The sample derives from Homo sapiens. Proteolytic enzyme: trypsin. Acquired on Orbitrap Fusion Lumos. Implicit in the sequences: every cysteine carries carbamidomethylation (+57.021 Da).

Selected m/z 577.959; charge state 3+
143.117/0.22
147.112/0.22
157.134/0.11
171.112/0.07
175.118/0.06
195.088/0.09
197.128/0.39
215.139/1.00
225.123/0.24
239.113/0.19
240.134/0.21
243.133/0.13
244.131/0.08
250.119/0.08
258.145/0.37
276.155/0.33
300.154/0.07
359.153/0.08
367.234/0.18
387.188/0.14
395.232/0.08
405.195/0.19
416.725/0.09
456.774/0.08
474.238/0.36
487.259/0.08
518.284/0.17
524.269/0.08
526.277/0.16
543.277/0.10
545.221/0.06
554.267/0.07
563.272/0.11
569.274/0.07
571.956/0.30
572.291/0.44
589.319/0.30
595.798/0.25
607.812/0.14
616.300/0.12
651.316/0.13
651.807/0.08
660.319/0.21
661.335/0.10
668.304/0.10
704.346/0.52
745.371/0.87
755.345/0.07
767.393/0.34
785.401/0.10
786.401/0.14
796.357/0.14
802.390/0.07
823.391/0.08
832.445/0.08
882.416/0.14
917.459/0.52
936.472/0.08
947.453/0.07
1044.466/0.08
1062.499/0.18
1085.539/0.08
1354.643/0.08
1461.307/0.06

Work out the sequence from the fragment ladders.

Precursor neutral mass is 1730.855 Da (m/z 577.959, charge state 3+).

For the y series, read from the C-terminus and start from water plus a proton (19.018):
y1 147.112: +128.094 = K
y2 276.155: +129.043 = E
y3 405.195: +129.040 = E
y4 518.284: +113.089 = L/I
y5 589.319: +71.035 = A
y6 704.346: +115.027 = D
y7 832.445: +128.099 = K
y8 947.453: +115.008 = D
y9 1062.499: +115.046 = D
From the last y ion to the intact peptide (MH+): 669.36 = a gap, not read here

Stepping through the b ions from the N-terminus, beginning from a proton (1.007):
b2 243.133: +242.126 = a gap that fits E + L/I, or K + N (order open)
b3 300.154: +57.021 = G
b ion 785.401: +485.247 = a gap, not read here

b 300.154 plus y 1062.499 differs from the neutral mass plus two protons by 370.22 = a gap, not read here

These steps get as far as <242.126>G<370.22>DDKDALEEK, leaving the gaps open. L stands for leucine or isoleucine, which have the same mass.

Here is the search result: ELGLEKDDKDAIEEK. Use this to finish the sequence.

- EL: calculated 242.127, observed 242.126
- LEK: calculated 370.222, observed 370.22
Its calculated mass is 1730.857 Da, and the precursor gives 1730.855.

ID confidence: 99%
Annotation: 215.139: a2, 745.371: y13++, 704.346: y6, 572.291: parent-H2O+++ isotope, 258.145: y2-H2O, 474.238: y8++, 767.393: b7-H2O, 276.155: y2, 571.956: parent-H2O+++, 589.319: y5, 595.798: y10++, 225.123: b2-H2O, 143.117: LG-CO internal, 147.112: y1, 660.319: y11++, 405.195: y3, 1062.499: y9, 518.284: y4, 387.188: y3-H2O, 882.416: b8-H2O, 243.133: b2, 651.316: y11-H2O++, 563.272: b10-H2O++, 785.401: b7, 416.725: y7++, 1044.466: y9-H2O, 395.232: b4-H2O, 832.445: y7, 244.131: KD internal, 651.807: y11-NH3++, 524.269: b5-H2O, 947.453: y8, 300.154: b3, 171.112: LG internal